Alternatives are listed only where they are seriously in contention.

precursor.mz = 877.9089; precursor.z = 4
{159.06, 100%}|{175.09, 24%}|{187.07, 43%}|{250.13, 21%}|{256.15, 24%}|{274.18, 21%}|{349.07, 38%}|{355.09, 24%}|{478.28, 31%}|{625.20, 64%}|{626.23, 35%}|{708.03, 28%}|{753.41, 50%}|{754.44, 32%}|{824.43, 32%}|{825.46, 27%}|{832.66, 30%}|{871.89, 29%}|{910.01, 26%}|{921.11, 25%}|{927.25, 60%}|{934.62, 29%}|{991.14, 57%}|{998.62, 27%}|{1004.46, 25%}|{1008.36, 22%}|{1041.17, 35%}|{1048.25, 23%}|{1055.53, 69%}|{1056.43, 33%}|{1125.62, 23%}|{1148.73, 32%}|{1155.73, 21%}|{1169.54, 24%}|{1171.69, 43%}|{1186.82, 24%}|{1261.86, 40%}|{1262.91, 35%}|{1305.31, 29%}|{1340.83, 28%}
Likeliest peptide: SVSVQTNLASPEPHLHPSQSEDLGACAQFESSR
Confidence: 90%
Competing matches: -
Modifications: none
Formula: C147H230N44O54S
Mass error: -7.4 ppm
Intensity explained: 60%
Cleavages seen: 15 of 32
Source protein: Rho GTPase-activating protein 39 (Arhgap39, P59281)
Location: 628-660
Measured neutral mass: 3507.606 Da
Order not fixed by the main ion series: S1-V2, V4-L8, P11-E12, P13-L23
Peak labels:
{159.06, 100%} (a2)|{175.09, 24%} (y1)|{187.07, 43%} (b2)|{250.13, 21%} (unknown)|{256.15, 24%} (b3-H2O)|{274.18, 21%} (b3)|{349.07, 38%} (y3)|{355.09, 24%} (b4-H2O)|{478.28, 31%} (y4)|{625.20, 64%} (y5)|{626.23, 35%} (y5 13C)|{708.03, 28%} (unknown)|{753.41, 50%} (y6)|{754.44, 32%} (y6 13C)|{824.43, 32%} (y7)|{825.46, 27%} (unknown)|{832.66, 30%} (unknown)|{871.89, 29%} (unknown)|{910.01, 26%} (unknown)|{921.11, 25%} (unknown)|{927.25, 60%} (y8)|{934.62, 29%} (unknown)|{991.14, 57%} (unknown)|{998.62, 27%} (y9)|{1004.46, 25%} (unknown)|{1008.36, 22%} (unknown)|{1041.17, 35%} (unknown)|{1048.25, 23%} (unknown)|{1055.53, 69%} (y10)|{1056.43, 33%} (y10 13C)|{1125.62, 23%} (unknown)|{1148.73, 32%} (y21²⁺)|{1155.73, 21%} (unknown)|{1169.54, 24%} (unknown)|{1171.69, 43%} (unknown)|{1186.82, 24%} (unknown)|{1261.86, 40%} (y23²⁺)|{1262.91, 35%} (unknown)|{1305.31, 29%} (y24²⁺)|{1340.83, 28%} (y25²⁺)

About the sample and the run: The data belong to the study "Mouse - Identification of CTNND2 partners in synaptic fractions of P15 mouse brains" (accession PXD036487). This one is from Mus musculus. The sample: strain: Swiss; material: brain synaptic membrane fraction; time: postnatal day 15. The peptides come from proteins digested with trypsin. Peptides were fragmented with HCD and the spectra were recorded on Orbitrap Fusion. Low-resolution MS/MS; allow 0.5 m/z on fragment masses.